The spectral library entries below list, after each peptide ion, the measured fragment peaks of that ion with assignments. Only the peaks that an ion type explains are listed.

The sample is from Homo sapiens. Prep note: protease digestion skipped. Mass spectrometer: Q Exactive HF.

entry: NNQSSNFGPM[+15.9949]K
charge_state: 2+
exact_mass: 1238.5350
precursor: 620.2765
peaks:
  87.056: 0.14  # a1
  101.072: 0.14  # immonium Q
  129.103: 0.15  # y1-H2O
  130.087: 0.08  # y1-NH3
  147.113: 0.12  # y1
  212.067: 0.28  # b2-NH3
  229.094: 0.28  # b2
  243.109: 0.07  # internal NQ
  327.203: 0.06  # y3-CH4SO
  340.126: 0.19  # b3-NH3
  357.153: 0.14  # b3
  373.190: 0.05  # y3-H2O
  384.225: 0.18  # y4-CH4SO
  391.202: 0.32  # y3
  448.224: 0.50  # y4
  497.227: 0.06  # y9-H2O^2
  595.293: 0.29  # y5
  611.763: 0.06  # parent-NH3^2
  645.334: 0.05  # y6-CH4SO
  709.334: 0.22  # y6
  732.369: 0.15  # y7-CH4SO
  796.367: 0.41  # y7
  819.400: 0.54  # y8-CH4SO
  883.399: 1.00  # y8
  947.456: 0.12  # y9-CH4SO
  994.432: 0.18  # y9-NH3
  1011.452: 0.21  # y9
Assignment confidence: 0.99

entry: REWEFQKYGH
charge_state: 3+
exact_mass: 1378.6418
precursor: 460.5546
peaks:
  101.072: 0.15  # immonium Q
  102.056: 0.23  # immonium E
  110.072: 0.37  # immonium H
  120.081: 0.87  # immonium F
  136.076: 0.27  # immonium Y
  156.077: 0.44  # y1
  159.092: 0.11  # immonium W
  213.099: 0.23  # y2
  376.161: 0.22  # y3
  472.232: 0.25  # b3
  504.258: 0.25  # y4
  573.279: 0.18  # a4
  601.274: 1.00  # b4
  615.284: 0.14  # y5-NH3
  748.341: 0.24  # b5
  779.380: 0.15  # y6
  876.399: 0.14  # b6
  1379.650: 0.74  # parent
Assignment confidence: 0.99